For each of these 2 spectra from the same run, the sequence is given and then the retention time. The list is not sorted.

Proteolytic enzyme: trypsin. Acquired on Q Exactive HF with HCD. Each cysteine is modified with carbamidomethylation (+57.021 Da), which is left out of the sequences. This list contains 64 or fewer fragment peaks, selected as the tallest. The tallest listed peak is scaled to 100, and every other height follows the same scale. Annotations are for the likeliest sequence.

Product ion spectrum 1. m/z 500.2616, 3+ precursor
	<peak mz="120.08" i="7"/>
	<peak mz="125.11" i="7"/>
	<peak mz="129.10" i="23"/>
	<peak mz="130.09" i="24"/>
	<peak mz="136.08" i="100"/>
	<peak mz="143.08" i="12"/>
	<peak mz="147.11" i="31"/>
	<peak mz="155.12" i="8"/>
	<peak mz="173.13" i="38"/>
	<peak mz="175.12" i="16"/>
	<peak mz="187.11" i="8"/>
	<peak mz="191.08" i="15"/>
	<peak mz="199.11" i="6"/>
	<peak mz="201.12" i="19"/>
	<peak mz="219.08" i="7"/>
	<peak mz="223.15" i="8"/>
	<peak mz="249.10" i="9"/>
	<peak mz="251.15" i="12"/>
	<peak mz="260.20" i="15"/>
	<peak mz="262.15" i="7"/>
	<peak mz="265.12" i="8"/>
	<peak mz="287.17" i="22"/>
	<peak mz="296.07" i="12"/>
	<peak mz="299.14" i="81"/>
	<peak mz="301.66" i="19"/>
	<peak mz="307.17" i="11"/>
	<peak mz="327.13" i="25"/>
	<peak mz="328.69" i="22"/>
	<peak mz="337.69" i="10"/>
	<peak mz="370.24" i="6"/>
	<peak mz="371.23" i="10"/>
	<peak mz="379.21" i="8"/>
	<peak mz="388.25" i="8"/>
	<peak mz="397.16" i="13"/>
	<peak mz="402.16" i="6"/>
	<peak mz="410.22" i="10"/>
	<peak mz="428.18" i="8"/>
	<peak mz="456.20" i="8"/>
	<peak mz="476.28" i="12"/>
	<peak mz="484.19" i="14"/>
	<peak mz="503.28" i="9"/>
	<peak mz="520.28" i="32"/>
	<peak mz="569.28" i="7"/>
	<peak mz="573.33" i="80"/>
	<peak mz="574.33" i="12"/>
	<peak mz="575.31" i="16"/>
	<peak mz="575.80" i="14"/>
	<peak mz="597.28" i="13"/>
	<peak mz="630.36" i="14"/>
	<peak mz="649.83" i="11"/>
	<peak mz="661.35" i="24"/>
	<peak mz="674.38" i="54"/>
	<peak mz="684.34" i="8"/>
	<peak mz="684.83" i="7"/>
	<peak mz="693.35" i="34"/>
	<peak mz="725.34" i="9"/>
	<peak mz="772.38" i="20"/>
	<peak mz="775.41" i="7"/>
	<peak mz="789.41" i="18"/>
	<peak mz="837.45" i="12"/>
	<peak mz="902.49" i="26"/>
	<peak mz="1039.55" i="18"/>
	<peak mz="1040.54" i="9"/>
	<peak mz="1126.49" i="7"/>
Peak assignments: 147.11 y1 +K; 260.20 y2 +I; 388.25 y3 +Q; 503.28 y4 +D; 574.33 y5 +A; 661.35 y6 +S; 789.41 y7 +Q; 902.49 y8 +L; 1039.55 y9 +H; 520.28 y9 2+; 649.83 y11 2+ +MQ; 693.35 y12 2+ +S; 201.12 b2 +LS; 597.28 b5 +MQH; 129.10 y1-H2O; 130.09 y1-NH3; 370.24 y3-H2O; 371.23 y3-NH3; 772.38 y7-NH3; 575.31 y10-H2O 2+; 575.80 y10-NH3 2+; 684.34 y12-H2O 2+; 684.83 y12-NH3 2+; 173.13 a2; 569.28 a5; 379.21 internal-QHL; 397.16 internal-MQH; 402.16 internal-QSAD; 484.19 internal-SMQH
Likeliest peptide: LSMQHLQSADQIK (99%)
Retention time: 23.6 min

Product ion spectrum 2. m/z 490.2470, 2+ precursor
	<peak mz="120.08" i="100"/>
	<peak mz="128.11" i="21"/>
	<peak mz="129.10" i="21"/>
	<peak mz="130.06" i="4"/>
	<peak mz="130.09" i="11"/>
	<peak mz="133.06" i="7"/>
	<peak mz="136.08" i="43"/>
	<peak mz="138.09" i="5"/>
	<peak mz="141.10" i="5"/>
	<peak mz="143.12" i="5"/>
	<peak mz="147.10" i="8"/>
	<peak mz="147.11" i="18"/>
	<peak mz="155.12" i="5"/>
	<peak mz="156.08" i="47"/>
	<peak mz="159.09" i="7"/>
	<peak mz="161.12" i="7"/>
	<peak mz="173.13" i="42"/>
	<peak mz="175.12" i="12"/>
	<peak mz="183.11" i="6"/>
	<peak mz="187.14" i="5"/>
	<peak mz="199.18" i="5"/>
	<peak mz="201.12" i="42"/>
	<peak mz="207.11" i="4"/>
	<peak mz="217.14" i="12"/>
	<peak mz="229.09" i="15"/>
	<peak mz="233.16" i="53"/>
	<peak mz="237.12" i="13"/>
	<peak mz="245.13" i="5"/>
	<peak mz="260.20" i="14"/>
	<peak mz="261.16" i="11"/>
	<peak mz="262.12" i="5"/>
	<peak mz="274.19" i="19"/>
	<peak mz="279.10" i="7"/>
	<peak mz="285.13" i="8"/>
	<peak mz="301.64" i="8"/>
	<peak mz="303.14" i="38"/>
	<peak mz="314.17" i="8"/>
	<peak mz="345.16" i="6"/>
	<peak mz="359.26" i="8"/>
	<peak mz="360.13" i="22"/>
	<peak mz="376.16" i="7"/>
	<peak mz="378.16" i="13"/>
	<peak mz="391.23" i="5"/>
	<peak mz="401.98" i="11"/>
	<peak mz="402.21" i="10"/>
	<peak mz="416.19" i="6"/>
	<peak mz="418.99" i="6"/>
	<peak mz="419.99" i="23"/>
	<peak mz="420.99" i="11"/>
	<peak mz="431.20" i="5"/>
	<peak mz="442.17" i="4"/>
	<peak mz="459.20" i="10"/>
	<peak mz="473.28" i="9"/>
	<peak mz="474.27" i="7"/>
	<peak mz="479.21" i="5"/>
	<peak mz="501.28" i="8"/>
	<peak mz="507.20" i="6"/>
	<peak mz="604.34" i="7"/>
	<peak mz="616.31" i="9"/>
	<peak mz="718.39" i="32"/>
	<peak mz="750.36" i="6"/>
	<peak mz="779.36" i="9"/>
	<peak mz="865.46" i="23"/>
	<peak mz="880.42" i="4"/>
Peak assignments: 156.08 y1 +H; 303.14 y2 +F; 402.21 y3 +V; 501.28 y4 +V; 616.31 y5 +D; 880.42 y7 +TY; 201.12 b2 +VT; 479.21 b4 +YD; 285.13 y2-H2O; 183.11 b2-H2O; 173.13 a2; 314.17 internal-DVV; 378.16 internal-YDV; 120.08 immonium F; 136.08 immonium Y
Likeliest peptide: VTYDVVFH (99%)
Retention time: 34.7 min